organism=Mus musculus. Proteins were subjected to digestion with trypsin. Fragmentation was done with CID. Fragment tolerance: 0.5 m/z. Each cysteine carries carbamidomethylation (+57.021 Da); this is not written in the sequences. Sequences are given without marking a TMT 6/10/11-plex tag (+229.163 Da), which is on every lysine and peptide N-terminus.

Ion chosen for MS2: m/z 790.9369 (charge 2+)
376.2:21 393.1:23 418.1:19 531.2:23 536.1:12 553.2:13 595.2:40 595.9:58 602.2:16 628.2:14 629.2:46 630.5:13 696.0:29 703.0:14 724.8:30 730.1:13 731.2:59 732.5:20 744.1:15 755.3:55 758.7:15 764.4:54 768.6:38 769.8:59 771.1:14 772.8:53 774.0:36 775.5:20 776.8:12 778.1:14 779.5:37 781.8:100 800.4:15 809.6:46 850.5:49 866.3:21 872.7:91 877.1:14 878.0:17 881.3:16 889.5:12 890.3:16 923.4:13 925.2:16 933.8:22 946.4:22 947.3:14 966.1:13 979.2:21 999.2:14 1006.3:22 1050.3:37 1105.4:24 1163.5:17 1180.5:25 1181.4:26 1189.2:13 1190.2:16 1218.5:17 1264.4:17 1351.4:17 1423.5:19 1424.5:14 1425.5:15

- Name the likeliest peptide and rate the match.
  STLAEFQVIMGR (99%)

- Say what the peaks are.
  b2+ (418.1); b3+ (531.2); b4+ (602.2); b5+ (731.2); precursor-H2O++ (781.8); y7+ (850.5); y8+ (979.2); b7+ (1006.3); y9+ (1050.3); b8+ (1105.4); y10+ (1163.5); b9+ (1218.5); y11+ (1264.4)